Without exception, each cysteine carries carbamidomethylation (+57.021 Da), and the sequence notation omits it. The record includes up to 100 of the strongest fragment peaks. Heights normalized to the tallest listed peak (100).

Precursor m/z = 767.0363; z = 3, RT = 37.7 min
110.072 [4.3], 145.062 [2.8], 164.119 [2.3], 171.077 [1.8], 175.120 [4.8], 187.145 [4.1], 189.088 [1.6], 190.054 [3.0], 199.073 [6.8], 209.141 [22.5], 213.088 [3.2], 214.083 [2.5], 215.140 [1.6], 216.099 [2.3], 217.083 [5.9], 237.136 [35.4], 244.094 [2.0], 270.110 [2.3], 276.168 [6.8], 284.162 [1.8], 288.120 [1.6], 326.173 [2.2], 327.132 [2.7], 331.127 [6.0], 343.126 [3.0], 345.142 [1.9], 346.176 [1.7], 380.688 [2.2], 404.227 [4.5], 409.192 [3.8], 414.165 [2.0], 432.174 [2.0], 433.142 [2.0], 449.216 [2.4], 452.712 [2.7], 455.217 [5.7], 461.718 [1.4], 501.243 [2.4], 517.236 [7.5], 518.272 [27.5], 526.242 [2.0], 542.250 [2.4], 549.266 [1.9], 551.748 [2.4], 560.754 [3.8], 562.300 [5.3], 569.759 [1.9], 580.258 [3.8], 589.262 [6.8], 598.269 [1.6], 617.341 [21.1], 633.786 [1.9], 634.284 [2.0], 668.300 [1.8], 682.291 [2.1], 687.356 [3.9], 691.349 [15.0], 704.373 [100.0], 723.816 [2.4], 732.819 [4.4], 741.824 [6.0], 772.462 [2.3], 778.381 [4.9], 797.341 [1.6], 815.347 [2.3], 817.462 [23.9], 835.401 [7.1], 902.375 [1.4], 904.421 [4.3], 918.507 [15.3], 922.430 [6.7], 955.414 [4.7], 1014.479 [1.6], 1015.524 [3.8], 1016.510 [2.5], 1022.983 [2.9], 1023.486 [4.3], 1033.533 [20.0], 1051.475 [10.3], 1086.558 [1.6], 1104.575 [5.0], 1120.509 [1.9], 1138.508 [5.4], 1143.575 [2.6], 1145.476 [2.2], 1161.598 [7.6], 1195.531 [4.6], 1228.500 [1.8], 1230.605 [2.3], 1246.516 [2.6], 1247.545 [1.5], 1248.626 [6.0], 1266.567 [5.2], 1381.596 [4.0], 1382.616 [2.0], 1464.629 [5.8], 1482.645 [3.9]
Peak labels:
175.120  y1+ +R
276.168  y2+ +T
404.227  y3+ +Q
518.272  y4+ +N
617.341  y5+ +V
704.373  y6+ +S
817.462  y7+ +I
918.507  y8+ +T
1033.533  y9+ +D
1104.575  y10+ +A
1161.598  y11+ +G
1248.626  y12+ +S
237.136  b2+ +HV
449.216  b4+ +PD
562.300  b5+ +L
691.349  b6+ +E
346.176  b6++
778.381  b7+ +S
835.401  b8+ +G
922.430  b9+ +S
461.718  b9++
1051.475  b10+ +E
526.242  b10++
1138.508  b11+ +S
569.759  b11++
1195.531  b12+ +G
598.269  b12++
1266.567  b13+ +A
633.786  b13++
1381.596  b14+ +D
1482.645  b15+ +T
741.824  b15++
501.243  y4-NH3+
1015.524  y9-H2O+
1016.510  y9-NH3+
1086.558  y10-H2O+
1143.575  y11-H2O+
1230.605  y12-H2O+
1022.983  y20-H2O++
380.688  b7-H2O++
904.421  b9-H2O+
452.712  b9-H2O++
517.236  b10-H2O++
560.754  b11-H2O++
589.262  b12-H2O++
682.291  b14-H2O++
1464.629  b15-H2O+
732.819  b15-H2O++
209.141  a2+
1023.486  a10+
145.062  internal SG
187.145  internal TI-CO
189.088  internal ES-CO
199.073  internal ES-H2O
213.088  internal PD
215.140  internal TI
216.099  internal SGA
217.083  internal ES
244.094  internal GAD
270.110  internal ADT-H2O
288.120  internal ADT
326.173  internal PDL
331.127  internal SGAD
345.142  internal ESGA
455.217  internal PDLE
542.250  internal PDLES
110.072  immonium H
634.284  b13++ 13C
Candidate peptides:
  HVPDLESGSESGADTISVNQTR, probability 0.99
Formula: C93H151N29O39 | Error: +6.4 ppm | Explained intensity: 88% | Protein's organism: Homo sapiens | Precursor neutral mass: 2298.087 Da | Order not shown by the fragments: H1-V2, P3-D4

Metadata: Organism: Homo sapiens. Digested with trypsin. The method of fragmentation was HCD.